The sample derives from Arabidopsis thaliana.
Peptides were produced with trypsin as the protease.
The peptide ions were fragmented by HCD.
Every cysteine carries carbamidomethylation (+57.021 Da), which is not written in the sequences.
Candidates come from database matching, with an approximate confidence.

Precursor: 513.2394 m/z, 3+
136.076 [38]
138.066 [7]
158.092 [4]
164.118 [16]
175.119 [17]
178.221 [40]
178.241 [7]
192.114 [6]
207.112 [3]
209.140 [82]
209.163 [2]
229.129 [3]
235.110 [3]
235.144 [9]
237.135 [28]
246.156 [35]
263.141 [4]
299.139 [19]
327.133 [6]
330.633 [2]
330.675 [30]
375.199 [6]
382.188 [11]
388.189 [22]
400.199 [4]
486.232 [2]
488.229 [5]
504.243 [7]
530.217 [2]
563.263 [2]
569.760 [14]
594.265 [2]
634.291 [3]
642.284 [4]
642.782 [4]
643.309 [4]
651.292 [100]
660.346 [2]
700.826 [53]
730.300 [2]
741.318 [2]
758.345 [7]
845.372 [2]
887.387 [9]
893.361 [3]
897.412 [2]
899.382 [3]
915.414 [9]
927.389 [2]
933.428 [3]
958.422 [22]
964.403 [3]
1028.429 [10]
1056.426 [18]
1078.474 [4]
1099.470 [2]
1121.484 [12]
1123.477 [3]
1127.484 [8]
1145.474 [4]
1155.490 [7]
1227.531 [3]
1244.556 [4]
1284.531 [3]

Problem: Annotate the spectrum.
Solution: imm. Y 136.076; y1-17 158.092; y1 175.119; int YA-28 207.112; a2 209.140; y2-17 229.129; int YA 235.110; int VY-28 235.144; b2 237.135; y2 246.156; int VY 263.141; int YY-28 299.139; int YY 327.133; y5^2+ 330.675; y3 375.199; b3-18 382.188; y6^2+ 388.189; b3 400.199; y4-18 486.232; y8^2+ 488.229; y4 504.243; b4 563.263; y9^2+ 569.760; y10-18^2+ 642.284; y10-17^2+ 642.782; y10^2+ 651.292; y5 660.346; y11^2+ 700.826; y6-17 758.345; y7-17 887.387; y8-17 958.422; y9-17 1121.484

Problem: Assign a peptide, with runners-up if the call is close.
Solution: HVYYAEDREEAR
Estimated confidence: 0.99

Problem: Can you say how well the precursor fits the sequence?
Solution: Against the calculated m/z of 513.2392, the error is +0.4 ppm.